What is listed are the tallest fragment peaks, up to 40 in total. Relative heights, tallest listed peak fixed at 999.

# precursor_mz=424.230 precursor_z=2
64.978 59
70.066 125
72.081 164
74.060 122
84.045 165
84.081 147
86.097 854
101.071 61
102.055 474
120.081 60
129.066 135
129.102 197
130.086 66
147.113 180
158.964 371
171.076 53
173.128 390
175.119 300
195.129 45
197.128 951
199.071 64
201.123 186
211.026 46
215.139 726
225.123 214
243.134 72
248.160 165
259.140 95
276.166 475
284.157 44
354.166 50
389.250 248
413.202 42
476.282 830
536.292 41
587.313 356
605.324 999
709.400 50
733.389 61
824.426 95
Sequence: EIESITR
Estimated probability: 0.99
Modifications: none; Molecular formula: C35H62N10O14; Calculated mass: 846.4447 Da; Share of listed intensity explained: 67%; Precursor neutral mass: 846.445 Da
Fragment assignments:
mz,ion
175.119,y1
276.166,y2
389.250,y3
476.282,y4
605.324,y5
243.134,b2
259.140,y2-NH3
587.313,y5-H2O
225.123,b2-H2O
354.166,b3-H2O
102.055,a1
215.139,a2
173.128,int(SI-CO)
201.123,int(SI)
74.060,T immonium
84.045,E-H2O immonium
86.097,L/I immonium

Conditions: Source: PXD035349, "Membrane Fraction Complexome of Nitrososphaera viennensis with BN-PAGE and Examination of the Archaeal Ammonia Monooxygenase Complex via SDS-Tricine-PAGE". Sampled organism(s): Nitrososphaera viennensis EN76. Sample conditions: strain: EN76; material: membrane fraction; medium: freshwater medium with ammonium chloride and pyruvate; setting: continuous bioreactor culture; extract: n-dodecyl-beta-D-maltoside solubilised membrane proteins, gel bands. Proteins were digested with trypsin. Instrument = Q Exactive HF. Processing: isotope clusters collapsed and converted to charge 1; other peaks left as measured.